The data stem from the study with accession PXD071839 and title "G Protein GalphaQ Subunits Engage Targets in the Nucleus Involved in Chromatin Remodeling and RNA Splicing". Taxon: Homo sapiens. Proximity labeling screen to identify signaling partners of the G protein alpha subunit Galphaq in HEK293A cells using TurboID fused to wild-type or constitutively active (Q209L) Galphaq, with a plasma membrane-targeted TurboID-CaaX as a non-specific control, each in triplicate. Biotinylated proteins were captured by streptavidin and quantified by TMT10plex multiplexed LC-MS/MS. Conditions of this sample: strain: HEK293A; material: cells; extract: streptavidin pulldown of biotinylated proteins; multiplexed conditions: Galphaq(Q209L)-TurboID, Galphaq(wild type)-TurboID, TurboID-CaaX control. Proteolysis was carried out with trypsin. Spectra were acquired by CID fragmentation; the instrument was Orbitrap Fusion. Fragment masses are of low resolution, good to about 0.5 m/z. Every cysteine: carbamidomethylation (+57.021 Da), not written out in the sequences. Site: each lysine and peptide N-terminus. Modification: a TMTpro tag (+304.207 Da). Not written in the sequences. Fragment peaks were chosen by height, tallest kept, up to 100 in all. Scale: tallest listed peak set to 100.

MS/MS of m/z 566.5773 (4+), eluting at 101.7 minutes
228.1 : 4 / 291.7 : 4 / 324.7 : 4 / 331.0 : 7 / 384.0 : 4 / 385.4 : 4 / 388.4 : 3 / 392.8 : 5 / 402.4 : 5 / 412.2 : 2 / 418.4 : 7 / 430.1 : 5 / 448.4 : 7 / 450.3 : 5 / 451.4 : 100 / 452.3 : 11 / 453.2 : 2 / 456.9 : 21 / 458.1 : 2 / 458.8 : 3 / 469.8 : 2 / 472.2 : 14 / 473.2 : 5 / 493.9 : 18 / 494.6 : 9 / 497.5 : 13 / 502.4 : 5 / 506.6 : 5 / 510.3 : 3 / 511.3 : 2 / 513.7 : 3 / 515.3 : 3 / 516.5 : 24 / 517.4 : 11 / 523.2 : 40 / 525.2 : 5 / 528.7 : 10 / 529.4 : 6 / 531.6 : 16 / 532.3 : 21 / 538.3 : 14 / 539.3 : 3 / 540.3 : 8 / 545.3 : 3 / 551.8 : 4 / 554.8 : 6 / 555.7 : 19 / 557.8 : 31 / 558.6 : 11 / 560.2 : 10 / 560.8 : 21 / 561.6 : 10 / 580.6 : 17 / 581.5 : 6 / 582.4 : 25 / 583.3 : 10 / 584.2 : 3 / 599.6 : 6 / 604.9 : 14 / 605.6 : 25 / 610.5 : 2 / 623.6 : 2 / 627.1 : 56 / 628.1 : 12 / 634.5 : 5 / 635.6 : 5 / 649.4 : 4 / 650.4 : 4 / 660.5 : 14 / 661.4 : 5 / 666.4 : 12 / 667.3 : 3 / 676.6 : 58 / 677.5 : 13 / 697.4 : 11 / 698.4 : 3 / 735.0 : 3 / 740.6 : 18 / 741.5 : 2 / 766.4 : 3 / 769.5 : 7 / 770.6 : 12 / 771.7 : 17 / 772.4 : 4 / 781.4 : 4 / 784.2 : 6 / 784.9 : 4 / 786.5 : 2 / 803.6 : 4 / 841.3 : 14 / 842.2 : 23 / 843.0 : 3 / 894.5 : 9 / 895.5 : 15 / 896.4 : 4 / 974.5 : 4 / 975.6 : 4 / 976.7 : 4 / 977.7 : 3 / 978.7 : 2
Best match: KFGDPVVQSDMK 0.99
Calculated monoisotopic mass: 2262.2864 Da; Precursor mass error: -2.8 ppm; Matched intensity: 35%; Bond coverage: 7 of 11; Species: Homo sapiens
Peaks accounted for: y1 451.4; y1 iso1 452.3; y5(2+) 456.9; y7(2+) 555.7; y2 582.4; y2 iso1 583.3; b6(2+) 627.1; b7(2+) 676.6; y3 697.4; y3 iso1 698.4; b8(2+) 740.6; b10(2+) 841.3; y5-H2O 894.5; y5-NH3 895.5; y5-NH3 iso1 896.4